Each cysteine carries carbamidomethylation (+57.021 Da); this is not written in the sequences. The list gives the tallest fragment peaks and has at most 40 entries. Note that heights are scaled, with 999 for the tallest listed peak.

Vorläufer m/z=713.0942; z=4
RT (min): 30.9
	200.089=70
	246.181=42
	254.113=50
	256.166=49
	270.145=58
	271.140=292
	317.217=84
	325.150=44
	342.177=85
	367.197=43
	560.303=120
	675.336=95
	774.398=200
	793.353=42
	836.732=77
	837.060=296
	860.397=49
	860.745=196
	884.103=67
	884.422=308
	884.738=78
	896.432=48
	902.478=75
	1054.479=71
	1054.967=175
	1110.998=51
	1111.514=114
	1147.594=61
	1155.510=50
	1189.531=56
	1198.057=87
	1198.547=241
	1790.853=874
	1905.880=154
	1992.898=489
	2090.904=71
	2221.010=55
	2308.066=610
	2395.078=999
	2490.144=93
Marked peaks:
y2 +VK 246.181
y3 +A 317.217
y5 +QD 560.303
y6 +D 675.336
y7 +V 774.398
y8 +K 902.478
y11 +SSA 1147.594
y16 2+ 896.432
y17 +N 1905.880
y18 +S 1992.898
y19 2+ +D 1054.479
y20 +L 2221.010
y20 2+ 1110.998
y21 +S 2308.066
y22 +S 2395.078
y22 2+ 1198.057
y23 3+ +L 836.732
y24 3+ +A 860.397
y25 3+ +A 884.103
b3 +AQA 271.140
b4 +A 342.177
y19-NH3 2090.904
y22-NH3 2+ 1189.531
y23-H2O 2490.144
b3-NH3 254.113
b4-NH3 325.150
b12-H2O 1155.510
internal AAL 256.166
Match: AQAALSSLDSNN[+0.9840]REDESSAKVDQDAVK (low); alternatively AQAALSSLDSN[+0.9840]NREDESSAKVDQDAVK (very low)
Protein: Nascent polypeptide-associated complex subunit alpha-like UBA domain-containing protein (SMACR_04835, A0A8S8ZVA1)
Protein positions: 35-61
Organism: Sordaria macrospora

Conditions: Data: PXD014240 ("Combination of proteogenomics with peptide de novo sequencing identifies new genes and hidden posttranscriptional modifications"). Source species: Sordaria macrospora. Experimental condition: strain: R19027 (wild type); genotype: wild type; genome: PRJNA391581; material: mycelium; time: 7 days; medium: BMM liquid medium; method: trypsin digestion, pH 8. The proteins were cleaved with trypsin.